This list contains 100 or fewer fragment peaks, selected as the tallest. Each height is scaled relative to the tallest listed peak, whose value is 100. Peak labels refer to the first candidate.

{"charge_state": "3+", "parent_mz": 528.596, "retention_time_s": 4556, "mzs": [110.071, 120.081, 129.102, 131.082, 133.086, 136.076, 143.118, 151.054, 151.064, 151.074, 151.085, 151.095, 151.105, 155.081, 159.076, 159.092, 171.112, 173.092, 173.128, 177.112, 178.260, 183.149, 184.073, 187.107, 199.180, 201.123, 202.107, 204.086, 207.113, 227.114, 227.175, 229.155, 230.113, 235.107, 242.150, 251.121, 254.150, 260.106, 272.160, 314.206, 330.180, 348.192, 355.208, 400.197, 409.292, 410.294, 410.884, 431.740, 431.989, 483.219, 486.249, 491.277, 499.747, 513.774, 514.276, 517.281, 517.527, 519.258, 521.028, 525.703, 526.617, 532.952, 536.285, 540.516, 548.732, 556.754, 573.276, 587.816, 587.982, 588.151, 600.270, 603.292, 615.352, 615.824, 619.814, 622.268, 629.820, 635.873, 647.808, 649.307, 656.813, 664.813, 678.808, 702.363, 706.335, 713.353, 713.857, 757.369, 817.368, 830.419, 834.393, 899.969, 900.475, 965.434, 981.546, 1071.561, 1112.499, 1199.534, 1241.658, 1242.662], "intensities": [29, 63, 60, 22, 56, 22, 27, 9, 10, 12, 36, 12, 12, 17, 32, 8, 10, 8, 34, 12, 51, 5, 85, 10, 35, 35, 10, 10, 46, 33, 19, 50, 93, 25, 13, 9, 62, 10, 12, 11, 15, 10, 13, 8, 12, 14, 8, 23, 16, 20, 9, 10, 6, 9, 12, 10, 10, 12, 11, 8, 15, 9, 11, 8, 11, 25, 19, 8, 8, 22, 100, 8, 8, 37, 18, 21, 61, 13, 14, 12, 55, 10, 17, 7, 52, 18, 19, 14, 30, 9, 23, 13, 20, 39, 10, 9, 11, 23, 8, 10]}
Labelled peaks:
- 227.114: y2 +HA
- 355.208: y3 +K
- 486.249: y4 +M
- 649.307: y5 +Y
- 706.335: y6 +G
- 834.393: y7 +Q
- 965.434: y8 +M
- 483.219: y8++
- 1112.499: y9 +F
- 556.754: y9++
- 1199.534: y10 +S
- 600.270: y10++
- 656.813: y11++ +L
- 713.353: y12++ +L
- 159.076: b2 +AS
- 272.160: b3 +L
- 817.368: y7-NH3
- 647.808: y11-H2O++
- 254.150: b3-H2O
- 131.082: a2
- 314.206: internal SLL
- 330.180: internal LSF-H2O
- 348.192: internal LSF
- 110.071: imm(H)
- 120.081: imm(F)
- 136.076: imm(Y)
- 713.857: y12++ isotope
Candidate sequences:
- ASLLSFMQGYMKHA	0.99
Modifications: none; Backbone bonds with an ion: 11 of 13; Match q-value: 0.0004; Order not shown by the fragments: A1-S2, H13-A14

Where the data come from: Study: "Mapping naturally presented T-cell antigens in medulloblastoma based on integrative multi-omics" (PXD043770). This sample is of Homo sapiens origin. Sample conditions: material: brain tumor tissue; clinical group: medulloblastoma; extract: HLA class II immunoprecipitation (Tü39 and L243). A protease was not used on the sample before the peptides were measured. Spectra from Orbitrap Fusion Lumos, fragmentation method HCD.